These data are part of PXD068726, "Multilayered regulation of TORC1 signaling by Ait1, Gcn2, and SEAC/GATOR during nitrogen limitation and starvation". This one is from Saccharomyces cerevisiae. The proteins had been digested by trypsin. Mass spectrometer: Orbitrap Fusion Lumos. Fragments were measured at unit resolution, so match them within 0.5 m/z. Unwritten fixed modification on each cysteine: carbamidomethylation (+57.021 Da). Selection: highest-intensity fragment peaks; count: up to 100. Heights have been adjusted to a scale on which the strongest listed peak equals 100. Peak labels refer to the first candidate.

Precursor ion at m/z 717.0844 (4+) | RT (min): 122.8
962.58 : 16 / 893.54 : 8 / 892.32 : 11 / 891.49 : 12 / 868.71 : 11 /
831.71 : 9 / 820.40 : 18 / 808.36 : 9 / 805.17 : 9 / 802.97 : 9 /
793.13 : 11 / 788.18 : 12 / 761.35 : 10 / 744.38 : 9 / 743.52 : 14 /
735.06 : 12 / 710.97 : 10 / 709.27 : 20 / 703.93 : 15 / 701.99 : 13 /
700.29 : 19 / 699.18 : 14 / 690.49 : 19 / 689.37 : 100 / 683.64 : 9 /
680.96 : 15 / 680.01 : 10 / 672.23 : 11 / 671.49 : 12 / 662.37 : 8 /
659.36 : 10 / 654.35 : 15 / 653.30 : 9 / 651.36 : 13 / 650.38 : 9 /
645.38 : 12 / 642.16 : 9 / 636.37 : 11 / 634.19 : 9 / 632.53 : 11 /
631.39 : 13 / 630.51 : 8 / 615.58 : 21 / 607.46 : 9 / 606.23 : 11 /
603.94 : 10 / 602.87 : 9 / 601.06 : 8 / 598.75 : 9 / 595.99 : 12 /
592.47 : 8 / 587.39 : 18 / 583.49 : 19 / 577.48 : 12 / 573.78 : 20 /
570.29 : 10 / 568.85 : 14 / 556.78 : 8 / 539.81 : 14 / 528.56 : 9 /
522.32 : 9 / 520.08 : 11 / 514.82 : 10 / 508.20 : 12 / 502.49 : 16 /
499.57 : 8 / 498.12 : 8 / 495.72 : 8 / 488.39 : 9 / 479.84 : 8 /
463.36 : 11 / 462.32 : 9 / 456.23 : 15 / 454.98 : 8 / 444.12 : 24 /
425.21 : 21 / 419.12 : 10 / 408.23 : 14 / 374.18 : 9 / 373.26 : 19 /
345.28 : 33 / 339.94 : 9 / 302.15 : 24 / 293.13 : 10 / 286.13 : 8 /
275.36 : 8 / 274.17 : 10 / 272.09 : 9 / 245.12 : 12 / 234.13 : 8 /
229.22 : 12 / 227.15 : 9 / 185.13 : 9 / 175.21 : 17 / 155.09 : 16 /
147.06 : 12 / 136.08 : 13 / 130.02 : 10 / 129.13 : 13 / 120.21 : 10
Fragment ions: 689.37 is y_7+; 345.28 is y_7++; 690.49 is y_7+ 13C; 820.40 is y_8+; 962.58 is y_10+; 129.13 is a_1+ or y_1-H2O+; 891.49 is y_9+; 147.06 is y_1+; 463.36 is y_5+; 606.23 is b_5-H3PO4+; 761.35 is b_6+; 120.21 is Imm-F; 234.13 is y_2+
Suggested sequence: RNS(ph)S(ph)VGKIDLGDTVPGFAAMPESAASK (95%)
Theoretical neutral mass: 2864.2817 Da
Precursor mass error: +9.3 ppm
Share of listed intensity explained: 21%
Backbone bonds with an ion: 8 of 26
Measured neutral mass: 2864.308 Da
Order taken from the database: R1-G6, K7-F17, P21-E22, S23-A25